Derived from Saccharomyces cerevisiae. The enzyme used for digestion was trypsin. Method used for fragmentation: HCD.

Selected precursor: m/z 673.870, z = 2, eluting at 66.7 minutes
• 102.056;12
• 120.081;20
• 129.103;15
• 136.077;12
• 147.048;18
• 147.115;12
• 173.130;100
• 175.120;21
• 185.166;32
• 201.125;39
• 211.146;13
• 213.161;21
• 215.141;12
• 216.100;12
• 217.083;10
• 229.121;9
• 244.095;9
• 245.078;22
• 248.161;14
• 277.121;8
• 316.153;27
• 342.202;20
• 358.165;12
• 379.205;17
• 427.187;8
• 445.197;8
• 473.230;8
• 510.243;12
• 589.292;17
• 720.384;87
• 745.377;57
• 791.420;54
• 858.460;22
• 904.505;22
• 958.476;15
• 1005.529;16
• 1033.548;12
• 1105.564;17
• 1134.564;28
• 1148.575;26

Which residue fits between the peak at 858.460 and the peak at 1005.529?
Gap 147.069: phenylalanine (F), residue mass 147.068.

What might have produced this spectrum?
LVEFIGVWNNR
Confidence in the match: confident

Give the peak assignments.
102.056 is E immonium; 120.081 is F immonium; 175.120 is y1; 185.166 is a2; 213.161 is b2; 342.202 is b3; 589.292 is y4; 745.377 is y6; 858.460 is y7; 1005.529 is y8; 1134.564 is y9
Probably mixed in: SLDELAPLMMTK/2 at m/z 674.85, with 147.115 is y1; 201.125 is b2; 248.161 is y2; 316.153 is b3; 379.205 is y3; 445.197 is b4; 510.243 is y4; 720.384 is y6; 791.420 is y7; 904.505 is y8; 1033.548 is y9; 1148.575 is y10